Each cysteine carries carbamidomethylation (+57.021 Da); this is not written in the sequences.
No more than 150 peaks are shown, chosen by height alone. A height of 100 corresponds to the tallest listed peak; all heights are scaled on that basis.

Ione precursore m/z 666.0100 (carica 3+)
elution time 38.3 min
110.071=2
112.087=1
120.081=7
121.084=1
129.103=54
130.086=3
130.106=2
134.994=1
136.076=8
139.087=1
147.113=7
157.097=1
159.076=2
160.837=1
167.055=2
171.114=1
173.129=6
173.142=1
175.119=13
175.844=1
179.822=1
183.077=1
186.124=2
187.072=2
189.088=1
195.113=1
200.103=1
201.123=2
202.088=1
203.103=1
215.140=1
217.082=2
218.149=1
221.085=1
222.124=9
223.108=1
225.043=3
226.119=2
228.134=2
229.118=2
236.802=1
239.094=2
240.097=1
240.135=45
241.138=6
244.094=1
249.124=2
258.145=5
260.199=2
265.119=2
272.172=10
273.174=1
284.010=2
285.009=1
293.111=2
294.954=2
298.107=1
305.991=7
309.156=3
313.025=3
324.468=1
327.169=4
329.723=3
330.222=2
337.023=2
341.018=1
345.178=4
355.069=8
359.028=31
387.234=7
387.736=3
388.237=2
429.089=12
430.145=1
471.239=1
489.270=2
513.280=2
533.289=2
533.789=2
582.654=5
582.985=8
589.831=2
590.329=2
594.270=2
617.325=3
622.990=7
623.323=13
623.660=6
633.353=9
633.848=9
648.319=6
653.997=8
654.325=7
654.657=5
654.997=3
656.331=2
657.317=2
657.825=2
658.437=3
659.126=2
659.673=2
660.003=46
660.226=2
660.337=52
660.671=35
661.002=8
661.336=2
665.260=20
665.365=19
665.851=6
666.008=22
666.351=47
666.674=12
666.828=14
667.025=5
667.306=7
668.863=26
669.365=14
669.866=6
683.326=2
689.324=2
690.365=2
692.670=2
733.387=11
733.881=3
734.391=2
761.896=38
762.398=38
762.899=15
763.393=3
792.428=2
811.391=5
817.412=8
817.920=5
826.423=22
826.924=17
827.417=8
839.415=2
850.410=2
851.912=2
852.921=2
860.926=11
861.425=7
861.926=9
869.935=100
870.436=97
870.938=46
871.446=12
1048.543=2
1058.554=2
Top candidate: EKSEGEASLYEDRIITR
Match confidence: 90%
PTMs: none | Formula: C84H138N24O32 | Calculated monoisotopic mass: 1994.9909 Da | Mass error: +8.6 ppm | Taxon: Homo sapiens | Precursor neutral mass: 1995.008 Da | Residues the ladder does not order: Y10-E11, R13-I15
Marked peaks: immonium R-NH3 = 112.087, immonium Y = 136.076, internal AS = 159.076, internal SL-CO = 173.129, y1 = 175.119, y3-H2O++ = 186.124, internal EG = 187.072, internal SE-CO = 189.088, internal SL = 201.123, internal IT = 215.140, internal SE = 217.082, b2-H2O = 240.135, b2-H2O M+1 = 241.138, b2 = 258.145, internal YE-CO = 265.119, internal YE = 293.111, b3-H2O = 327.169, y5++ = 329.723, y5++ M+1 = 330.222, b3 = 345.178, y6++ = 387.234, y6++ M+1 = 387.736, y6++ M+2 = 388.237, y8++ = 533.289, y8++ M+1 = 533.789, y9++ = 589.831, y9++ M+1 = 590.329, y16+++ = 622.990, y16+++ M+1 = 623.323, y16+++ M+2 = 623.660, y10++ = 633.353, y5 = 658.437, precursor-H2O+++ = 660.003, precursor-H2O+++ M+1 = 660.337, precursor-H2O+++ M+2 = 660.671, precursor-H2O+++ M+3 = 661.002, precursor+++ = 666.008, y11++ = 668.863, y11++ M+1 = 669.365, y11++ M+2 = 669.866, y12++ = 733.387, y13++ = 761.896, y13++ M+1 = 762.398, y13++ M+2 = 762.899, y14-H2O++ = 817.412, y14-H2O++ M+1 = 817.920, y14++ = 826.423, y14++ M+1 = 826.924, b15-H2O++ = 851.912, b15++ = 860.926, b15++ M+1 = 861.425, b15++ M+2 = 861.926, y15++ = 869.935, y15++ M+1 = 870.436, y15++ M+2 = 870.938, y15++ M+3 = 871.446, y8-NH3 = 1048.543

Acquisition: This sample is of Homo sapiens origin. Proteolytic enzyme: trypsin. The spectra were recorded with HCD fragmentation.